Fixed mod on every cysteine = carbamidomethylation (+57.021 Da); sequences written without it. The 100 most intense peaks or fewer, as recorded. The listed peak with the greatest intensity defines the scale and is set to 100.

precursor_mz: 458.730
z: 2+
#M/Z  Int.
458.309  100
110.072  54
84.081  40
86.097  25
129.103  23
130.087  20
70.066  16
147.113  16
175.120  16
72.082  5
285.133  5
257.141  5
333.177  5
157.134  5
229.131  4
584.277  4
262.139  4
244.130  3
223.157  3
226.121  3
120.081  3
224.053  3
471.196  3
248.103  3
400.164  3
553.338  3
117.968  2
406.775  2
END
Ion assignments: 110.07: immonium H | 84.08: immonium K-NH3 | 86.10: immonium L/I | 129.10: y1-H2O | 130.09: y1-NH3 | 147.11: y1 | 285.13: b2 | 257.14: a2 | 333.18: y3 | 584.28: b5 | 262.14: y2 | 244.13: y2-H2O | 120.08: immonium F | 471.20: b4 | 400.16: b3
Peptide: HFDALADK
Confidence: 99%
Not ruled out: none found
Modified residues: none
Calculated monoisotopic mass: 915.4450 Da
Matched intensity: 56%
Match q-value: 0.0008
Protein: Dipeptidyl peptidase 3 (SMACR_04358, A0A8S9A2N1)
Location: 89-96
Precursor neutral mass: 915.445 Da
Order not fixed by the main ion series: H1-F2

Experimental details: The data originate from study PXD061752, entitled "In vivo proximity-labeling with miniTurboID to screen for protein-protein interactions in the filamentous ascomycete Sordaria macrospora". Organism: Sordaria macrospora. Proximity labeling (BioID) with a smaller miniTurboID biotin ligase was tested in the filamentous fungus Sordaria macrospora, using the STRIPAK interactor SCI1 as bait. Strains expressing SCI1-TurboID, SCI1-miniTurboID (complementing a sci1 deletion) or free TurboID (control) were grown in three biological replicates, and biotinylated proteins were enriched and identified by label-free LC-MS. Proteins were digested with trypsin. Measured on Q Exactive HF. Where isotope peaks gave a fragment's charge, it was converted to its singly charged m/z.